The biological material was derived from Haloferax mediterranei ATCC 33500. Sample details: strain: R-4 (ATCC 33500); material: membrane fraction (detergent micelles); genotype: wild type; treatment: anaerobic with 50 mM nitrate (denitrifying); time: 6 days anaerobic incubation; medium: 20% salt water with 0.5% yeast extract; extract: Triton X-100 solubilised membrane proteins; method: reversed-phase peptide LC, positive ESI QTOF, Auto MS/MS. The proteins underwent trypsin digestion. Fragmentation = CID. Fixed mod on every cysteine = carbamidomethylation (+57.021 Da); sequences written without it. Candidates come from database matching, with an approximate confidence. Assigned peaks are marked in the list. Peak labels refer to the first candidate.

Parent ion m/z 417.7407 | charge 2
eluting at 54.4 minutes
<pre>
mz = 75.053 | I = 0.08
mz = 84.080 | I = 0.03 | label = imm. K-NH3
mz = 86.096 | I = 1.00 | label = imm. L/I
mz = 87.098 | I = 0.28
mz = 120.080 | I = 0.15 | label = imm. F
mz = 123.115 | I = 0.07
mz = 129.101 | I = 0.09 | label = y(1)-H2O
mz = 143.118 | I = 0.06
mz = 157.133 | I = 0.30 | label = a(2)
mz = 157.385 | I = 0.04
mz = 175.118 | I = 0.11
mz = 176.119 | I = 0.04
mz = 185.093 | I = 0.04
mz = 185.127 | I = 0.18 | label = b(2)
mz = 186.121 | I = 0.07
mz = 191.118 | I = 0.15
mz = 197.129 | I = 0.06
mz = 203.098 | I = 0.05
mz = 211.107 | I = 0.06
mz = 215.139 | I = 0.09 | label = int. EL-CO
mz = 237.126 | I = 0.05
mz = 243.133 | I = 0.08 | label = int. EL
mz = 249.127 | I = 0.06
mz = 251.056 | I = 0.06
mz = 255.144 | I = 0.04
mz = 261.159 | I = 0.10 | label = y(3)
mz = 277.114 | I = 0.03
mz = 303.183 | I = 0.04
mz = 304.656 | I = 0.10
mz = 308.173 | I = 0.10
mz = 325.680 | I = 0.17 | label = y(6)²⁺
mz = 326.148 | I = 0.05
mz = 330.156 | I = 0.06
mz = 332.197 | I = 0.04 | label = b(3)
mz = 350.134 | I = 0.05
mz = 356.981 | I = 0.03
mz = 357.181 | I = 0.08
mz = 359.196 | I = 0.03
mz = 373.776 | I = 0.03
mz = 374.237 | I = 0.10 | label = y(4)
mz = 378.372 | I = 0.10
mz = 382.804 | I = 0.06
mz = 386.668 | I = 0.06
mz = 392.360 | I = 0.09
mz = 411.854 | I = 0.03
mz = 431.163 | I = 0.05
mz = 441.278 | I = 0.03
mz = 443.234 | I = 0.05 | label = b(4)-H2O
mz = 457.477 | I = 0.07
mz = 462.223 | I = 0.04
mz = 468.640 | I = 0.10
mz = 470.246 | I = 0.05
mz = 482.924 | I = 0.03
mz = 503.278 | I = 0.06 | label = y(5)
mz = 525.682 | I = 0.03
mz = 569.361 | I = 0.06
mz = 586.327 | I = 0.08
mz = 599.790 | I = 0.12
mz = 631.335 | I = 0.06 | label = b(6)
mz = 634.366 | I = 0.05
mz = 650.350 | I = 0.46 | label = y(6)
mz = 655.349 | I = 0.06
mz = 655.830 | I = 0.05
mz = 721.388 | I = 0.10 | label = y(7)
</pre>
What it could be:
1. LAFELGGK - high
Modifications: none
Molecular formula: C39H63N9O11
Error: +2.6 ppm
Bond coverage: 6 of 7
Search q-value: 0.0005
From protein: Tryptophan--tRNA ligase (trpS, I3R8P9)
Position in protein: 174-181
Taxon: Haloferax mediterranei
Neutral mass: 833.467 Da
Order not shown by the fragments: G7-K8